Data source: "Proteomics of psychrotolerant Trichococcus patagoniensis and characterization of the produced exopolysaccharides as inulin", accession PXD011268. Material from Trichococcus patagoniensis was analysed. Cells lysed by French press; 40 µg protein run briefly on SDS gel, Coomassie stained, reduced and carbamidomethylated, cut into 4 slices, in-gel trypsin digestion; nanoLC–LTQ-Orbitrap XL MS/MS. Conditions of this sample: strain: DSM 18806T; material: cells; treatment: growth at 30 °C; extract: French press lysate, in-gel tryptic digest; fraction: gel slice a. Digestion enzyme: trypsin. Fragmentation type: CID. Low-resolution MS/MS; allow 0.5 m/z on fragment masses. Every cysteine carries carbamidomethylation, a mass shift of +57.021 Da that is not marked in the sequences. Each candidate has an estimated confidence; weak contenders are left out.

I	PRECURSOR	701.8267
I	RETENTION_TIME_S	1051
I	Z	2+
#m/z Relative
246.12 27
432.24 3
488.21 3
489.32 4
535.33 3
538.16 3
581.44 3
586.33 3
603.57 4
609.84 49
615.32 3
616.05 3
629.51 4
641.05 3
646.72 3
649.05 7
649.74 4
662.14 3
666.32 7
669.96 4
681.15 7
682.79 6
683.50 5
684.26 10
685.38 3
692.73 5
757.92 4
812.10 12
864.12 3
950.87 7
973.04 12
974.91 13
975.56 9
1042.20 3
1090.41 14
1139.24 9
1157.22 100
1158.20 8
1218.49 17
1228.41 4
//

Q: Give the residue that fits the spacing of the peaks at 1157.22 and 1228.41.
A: They sit 71.19 apart, and that matches alanine (A) (residue mass 71.04).

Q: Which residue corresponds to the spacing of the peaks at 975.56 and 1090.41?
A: The gap equals 114.85 and corresponds to aspartate (D), which has a residue mass of 115.03.

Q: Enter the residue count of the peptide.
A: Residue count: 12.

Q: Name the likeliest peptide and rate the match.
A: AIGADYYCKDAR - 0.99

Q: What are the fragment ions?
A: y2 246.12, y7^2 488.21, y4 489.32, y9^2 581.44, y10^2 609.84, y11^2 666.32, parent-H2O^2 692.73, y6 812.10, y7 975.56, y8 1090.41, b10-H2O 1139.24, b10 1157.22, b10 13C 1158.20, y10 1218.49, b11 1228.41

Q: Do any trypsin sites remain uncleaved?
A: Total missed: 1 (after K9).

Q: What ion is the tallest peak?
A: At m/z 1157.22: b10, corresponding to the first 10 residues (AIGADYYCKD), charge 1+.

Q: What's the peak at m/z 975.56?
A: The m/z 975.56 peak is y7, meaning the last 7 residues (YYCKDAR), charge 1+.

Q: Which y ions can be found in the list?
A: y2, y4, y6, y7, y8, y9, y10 and y11.